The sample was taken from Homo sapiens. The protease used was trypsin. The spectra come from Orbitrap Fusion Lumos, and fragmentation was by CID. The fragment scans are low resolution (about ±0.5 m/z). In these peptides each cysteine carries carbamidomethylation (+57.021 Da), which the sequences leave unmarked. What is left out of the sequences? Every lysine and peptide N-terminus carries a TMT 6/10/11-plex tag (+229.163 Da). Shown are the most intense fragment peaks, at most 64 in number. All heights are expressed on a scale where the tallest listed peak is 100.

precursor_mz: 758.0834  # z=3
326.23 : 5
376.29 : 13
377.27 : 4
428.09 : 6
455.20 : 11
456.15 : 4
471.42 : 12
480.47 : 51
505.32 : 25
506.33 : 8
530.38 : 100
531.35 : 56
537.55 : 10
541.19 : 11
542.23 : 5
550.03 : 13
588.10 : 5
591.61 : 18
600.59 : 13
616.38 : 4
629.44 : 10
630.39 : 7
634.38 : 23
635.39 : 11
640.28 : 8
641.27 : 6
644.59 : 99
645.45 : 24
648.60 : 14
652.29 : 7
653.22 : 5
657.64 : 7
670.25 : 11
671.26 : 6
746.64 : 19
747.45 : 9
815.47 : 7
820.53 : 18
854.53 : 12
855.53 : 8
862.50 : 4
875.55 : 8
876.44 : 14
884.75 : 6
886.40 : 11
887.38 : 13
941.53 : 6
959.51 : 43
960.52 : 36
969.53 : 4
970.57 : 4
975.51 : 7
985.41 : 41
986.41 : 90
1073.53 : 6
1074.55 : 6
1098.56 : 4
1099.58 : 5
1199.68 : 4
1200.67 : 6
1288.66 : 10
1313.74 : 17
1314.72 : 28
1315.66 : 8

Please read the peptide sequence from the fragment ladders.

The neutral mass calculated from the precursor m/z 758.0834 and charge 3+ is 2271.228 Da.

Series: y; read from: C-terminus; start: water plus a proton (19.018):
y1 376.29: +357.27 = K(+229.16)
y2 505.32: +129.03 = E
y3 634.38: +129.06 = E
y4 747.45: +113.07 = L/I
y5 862.50: +115.05 = D
y6 959.51: +97.01 = P
y7 1073.53: +114.02 = N
From: last y ion; to: whole peptide (MH+); difference: 1198.71 = a gap, not read here

Series: b; read from: N-terminus; start: a proton (1.007):
b ion 644.59: +643.58 = possibly G + K(+229.16), after taking off the terminal +229.16 (order not shown)
b ion 854.53: +209.94 = possibly L/I + P (order not shown)
b ion 969.53: +115.00 = D
b ion 1098.56: +129.03 = E
b ion 1199.68: +101.12 = T
b ion 1313.74: +114.06 = N

So far the sequence reads (643.58 Da)(209.94 Da)DETNPDLEEK, with masses in place of the unread parts. Mass does not tell L from I, so L stands for either.

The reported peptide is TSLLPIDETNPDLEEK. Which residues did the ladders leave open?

Gap 643.58 -> [+229.1629]-TSLL (643.411)
Gap 209.94 -> PI (210.137)
Total: 2271.225 Da calculated, 2271.228 Da from the precursor.

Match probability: 99%
Matched peaks:
376.29  y1 +K
505.32  y2 +E
634.38  y3 +E
747.45  y4 +L
862.50  y5 +D
959.51  y6 +P
480.47  y6 2+
1073.53  y7 +N
537.55  y7 2+
588.10  y8 2+ +T
652.29  y9 2+ +E
644.59  b4
854.53  b6 +PI
969.53  b7 +D
1098.56  b8 +E
550.03  b8 2+
1199.68  b9 +T
600.59  b9 2+
1313.74  b10 +N
591.61  b9-H2O 2+
648.60  b10-H2O 2+
875.55  b14-H2O 2+
377.27  y1 isotope
506.33  y2 isotope
635.39  y3 isotope
645.45  b4 isotope
855.53  b6 isotope